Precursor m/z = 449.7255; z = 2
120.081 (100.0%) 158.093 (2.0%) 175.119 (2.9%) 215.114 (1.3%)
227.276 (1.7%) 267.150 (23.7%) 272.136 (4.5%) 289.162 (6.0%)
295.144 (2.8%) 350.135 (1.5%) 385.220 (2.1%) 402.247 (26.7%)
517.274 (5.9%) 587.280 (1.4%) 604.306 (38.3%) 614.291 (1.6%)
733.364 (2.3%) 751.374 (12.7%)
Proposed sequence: FFSDIGGR
Conf.: almost certain, 99%
Not ruled out: none
PTMs: none
Molecular formula: C41H59N11O12
Mass error: +2.2 ppm
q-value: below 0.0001
Stretches of unproven order: none
Identified fragments: {"120.081": "immonium F", "158.093": "y1-NH3", "175.119": "y1", "215.114": "y2-NH3", "267.150": "a2", "272.136": "y3-NH3", "289.162": "y3", "295.144": "b2", "350.135": "FSD internal", "385.220": "y4-NH3", "402.247": "y4", "517.274": "y5", "587.280": "y6-NH3", "604.306": "y6", "733.364": "y7-H2O", "751.374": "y7"}

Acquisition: Proteins were subjected to digestion with trypsin. Fragmented using HCD.